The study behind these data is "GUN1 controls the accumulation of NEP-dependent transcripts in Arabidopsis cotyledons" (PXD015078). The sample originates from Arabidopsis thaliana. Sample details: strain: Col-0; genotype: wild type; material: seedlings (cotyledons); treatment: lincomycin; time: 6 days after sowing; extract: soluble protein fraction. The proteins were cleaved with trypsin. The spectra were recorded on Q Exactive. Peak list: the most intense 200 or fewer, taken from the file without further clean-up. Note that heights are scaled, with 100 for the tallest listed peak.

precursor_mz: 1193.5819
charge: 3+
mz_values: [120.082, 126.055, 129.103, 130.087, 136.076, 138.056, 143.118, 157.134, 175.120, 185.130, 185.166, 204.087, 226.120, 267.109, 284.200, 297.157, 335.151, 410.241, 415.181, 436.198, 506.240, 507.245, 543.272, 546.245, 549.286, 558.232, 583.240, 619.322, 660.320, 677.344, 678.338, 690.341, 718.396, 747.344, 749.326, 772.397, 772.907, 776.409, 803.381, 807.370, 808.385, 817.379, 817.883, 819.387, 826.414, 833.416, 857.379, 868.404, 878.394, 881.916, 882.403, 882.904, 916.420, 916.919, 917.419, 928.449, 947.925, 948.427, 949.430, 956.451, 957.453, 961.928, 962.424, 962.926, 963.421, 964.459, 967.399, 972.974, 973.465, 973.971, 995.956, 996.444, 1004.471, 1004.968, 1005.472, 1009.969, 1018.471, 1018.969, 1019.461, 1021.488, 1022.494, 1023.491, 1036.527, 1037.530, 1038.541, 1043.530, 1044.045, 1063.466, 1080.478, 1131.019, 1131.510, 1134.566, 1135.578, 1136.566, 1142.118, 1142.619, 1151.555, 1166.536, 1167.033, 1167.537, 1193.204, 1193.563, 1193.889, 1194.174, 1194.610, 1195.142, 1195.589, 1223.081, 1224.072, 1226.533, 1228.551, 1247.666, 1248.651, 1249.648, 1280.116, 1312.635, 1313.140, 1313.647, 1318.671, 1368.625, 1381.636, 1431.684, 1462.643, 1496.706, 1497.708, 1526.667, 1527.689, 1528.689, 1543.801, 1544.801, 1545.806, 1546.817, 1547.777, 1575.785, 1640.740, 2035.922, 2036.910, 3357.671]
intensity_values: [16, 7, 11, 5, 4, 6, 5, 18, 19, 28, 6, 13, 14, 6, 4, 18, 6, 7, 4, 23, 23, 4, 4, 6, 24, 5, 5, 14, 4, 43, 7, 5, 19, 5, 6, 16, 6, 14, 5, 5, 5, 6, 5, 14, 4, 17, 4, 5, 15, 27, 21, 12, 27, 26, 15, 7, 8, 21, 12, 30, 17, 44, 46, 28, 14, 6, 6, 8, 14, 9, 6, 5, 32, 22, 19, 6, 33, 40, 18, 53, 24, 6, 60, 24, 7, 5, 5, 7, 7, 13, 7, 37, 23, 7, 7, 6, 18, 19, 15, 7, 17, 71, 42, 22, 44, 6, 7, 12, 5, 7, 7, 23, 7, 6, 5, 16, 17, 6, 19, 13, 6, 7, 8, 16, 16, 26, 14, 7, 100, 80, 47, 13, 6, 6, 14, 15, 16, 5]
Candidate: AIVDSGFEHPSEVQHEC(cam)IPQAILGMDVIC(cam)QAK, 99%
Modified residues: carbamidomethylation on C17 and carbamidomethylation on C29 | Elemental formula: C154H244N42O50S3 | Theoretical neutral mass: 3577.7004 Da | Bonds covered: 21 of 31 | Precursor neutral mass: 3577.724 Da
Labelled peaks: F immonium (120.08) | y1-H2O (129.10) | y1-NH3 (130.09) | a2 (157.13) | b2 (185.13) | int. PQ (226.12) | int. EH (267.11) | b3 (284.20) | int. PQA (297.16) | int. IPQA (410.24) | y4 (506.24) | y4 M+1 (507.25) | b6 (543.27) | y5 (619.32) | b7 (690.34) | y6 (718.40) | y14++ (772.40) | b15-H2O++ (808.39) | b15++ (817.38) | b15++ M+1 (817.88) | b8 (819.39) | y7 (833.42) | b16++ (881.92) | a9 (928.45) | b9 (956.45) | b9 M+1 (957.45) | b17++ (961.93) | b17++ M+1 (962.42) | b17++ M+2 (962.93) | b17++ M+3 (963.42) | y8 (964.46) | y17++ (973.47) | y17++ M+1 (973.97) | y9-NH3 (1004.47) | y9-NH3 M+1 (1005.47) | b18-NH3++ (1009.97) | b18++ (1018.47) | b18++ M+1 (1018.97) | y9 (1021.49) | y9 M+1 (1022.49) | y9 M+2 (1023.49) | b20++ (1131.02) | y10 (1134.57) | y10 M+1 (1135.58) | b21++ (1166.54) | b21++ M+1 (1167.03) | b21++ M+2 (1167.54) | b22++ (1223.08) | y11 (1247.67) | y12 (1318.67) | b13 (1368.63) | b14 (1496.71) | b14 M+1 (1497.71) | y14 (1543.80) | y14 M+1 (1544.80) | y14 M+2 (1545.81) | y14 M+3 (1546.82) | b18 (2035.92) | b18 M+1 (2036.91)